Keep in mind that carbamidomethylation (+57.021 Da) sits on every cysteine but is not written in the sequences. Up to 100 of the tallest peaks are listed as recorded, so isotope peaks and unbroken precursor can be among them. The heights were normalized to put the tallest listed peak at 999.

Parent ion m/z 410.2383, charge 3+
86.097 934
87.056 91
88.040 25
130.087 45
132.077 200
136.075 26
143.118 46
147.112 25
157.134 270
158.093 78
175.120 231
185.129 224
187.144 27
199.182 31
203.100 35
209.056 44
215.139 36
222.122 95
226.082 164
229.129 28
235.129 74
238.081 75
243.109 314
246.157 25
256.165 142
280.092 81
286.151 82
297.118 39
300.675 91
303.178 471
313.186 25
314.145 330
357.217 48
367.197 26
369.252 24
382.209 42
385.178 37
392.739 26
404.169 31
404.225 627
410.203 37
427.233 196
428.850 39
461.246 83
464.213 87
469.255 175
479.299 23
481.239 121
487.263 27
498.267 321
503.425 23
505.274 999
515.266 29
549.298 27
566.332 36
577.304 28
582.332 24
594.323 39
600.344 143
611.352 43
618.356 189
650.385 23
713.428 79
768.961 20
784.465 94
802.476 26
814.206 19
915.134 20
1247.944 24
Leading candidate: NQAIALLTTGAR 99%
Modified residues: none | Calculated monoisotopic mass: 1227.6935 Da | Mass error: -0.4 ppm | Share of listed intensity explained: 80% | Backbone bonds with an ion: 10 of 11 | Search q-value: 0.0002 | Precursor neutral mass: 1227.693 Da | Residues the ladder does not order: N1-Q2
Peak labels: 175.120 [y1], 246.157 [y2], 303.178 [y3], 404.225 [y4], 505.274 [y5], 618.356 [y6], 802.476 [y8], 243.109 [b2], 314.145 [b3], 427.233 [b4], 498.267 [b5], 611.352 [b6], 158.093 [y1-17], 229.129 [y2-17], 487.263 [y5-18], 600.344 [y6-18], 300.675 [y6-18^2], 713.428 [y7-18], 357.217 [y7-18^2], 784.465 [y8-18], 392.739 [y8-18^2], 226.082 [b2-17], 297.118 [b3-17], 481.239 [b5-17], 594.323 [b6-17], 87.056 [a1], 286.151 [a3], 157.134 [int AI-28], 185.129 [int AI], 187.144 [int LT-28], 215.139 [int LT], 256.165 [int AIA], 313.186 [int QAI], 369.252 [int AIAL], 86.097 [immonium L/I]

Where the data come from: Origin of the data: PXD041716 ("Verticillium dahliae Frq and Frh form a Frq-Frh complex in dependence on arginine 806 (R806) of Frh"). The analysed material came from Verticillium dahliae JR2. Experimental condition: strain: JR2; material: mycelium; medium: simulated xylem medium; time: 2 days; extract: GFP pull-down eluate. Proteins were proteolysed with trypsin. Instrument used: Q Exactive HF. Where isotope peaks gave a fragment's charge, it was converted to its singly charged m/z.